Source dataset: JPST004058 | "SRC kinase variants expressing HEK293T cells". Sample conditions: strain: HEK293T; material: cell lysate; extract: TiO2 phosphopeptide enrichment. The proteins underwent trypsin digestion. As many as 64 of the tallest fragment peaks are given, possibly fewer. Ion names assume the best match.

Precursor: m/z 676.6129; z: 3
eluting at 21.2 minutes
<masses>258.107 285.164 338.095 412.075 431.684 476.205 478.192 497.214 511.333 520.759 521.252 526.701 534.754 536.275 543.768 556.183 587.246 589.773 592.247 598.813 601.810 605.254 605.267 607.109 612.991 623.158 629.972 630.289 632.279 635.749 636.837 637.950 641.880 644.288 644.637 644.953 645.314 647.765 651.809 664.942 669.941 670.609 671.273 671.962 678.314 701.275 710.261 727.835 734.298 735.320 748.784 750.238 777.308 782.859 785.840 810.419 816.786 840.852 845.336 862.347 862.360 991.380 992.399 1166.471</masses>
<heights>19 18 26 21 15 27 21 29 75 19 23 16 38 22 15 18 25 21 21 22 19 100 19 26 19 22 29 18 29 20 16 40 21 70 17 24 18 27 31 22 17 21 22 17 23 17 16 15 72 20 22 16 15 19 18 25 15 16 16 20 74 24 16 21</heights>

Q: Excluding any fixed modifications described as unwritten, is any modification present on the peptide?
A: Affirmative: phosphorylation on S6.

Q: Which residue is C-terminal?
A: Arginine, written R.

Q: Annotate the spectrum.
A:
  476.205 y4
  605.254 y5 +E
  734.298 y6 +E
  862.347 y7 +Q
  431.684 y7²⁺
  991.380 y8 +E
  285.164 b2 +RQ
  511.333 b4 +LL
  1166.471 b9
  647.765 b10²⁺ +Q
  587.246 y5-H2O
  845.336 y7-NH3
  710.261 y12-H3PO4²⁺
  750.238 y12-H2O²⁺
  810.419 b7-H3PO4
  534.754 b9-H3PO4²⁺
  727.835 b12-H3PO4²⁺
  670.609 precursor-H2O³⁺
  412.075 S[Phospho]DE internal

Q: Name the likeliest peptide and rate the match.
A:
  RQLLDS[Phospho]DEEQEEDEGR, probability 0.99

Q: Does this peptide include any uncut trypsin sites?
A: 1, C-terminal to R1.

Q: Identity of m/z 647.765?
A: It is b10²⁺ at m/z 647.765: the first 10 residues (RQLLDSDEEQ), charge 2+.

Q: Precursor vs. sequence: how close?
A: Error in ppm: +2.6 (calculated m/z 676.6112).

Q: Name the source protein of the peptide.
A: Protein timeless homolog (TIMELESS, Q9UNS1), residues 1168 to 1183.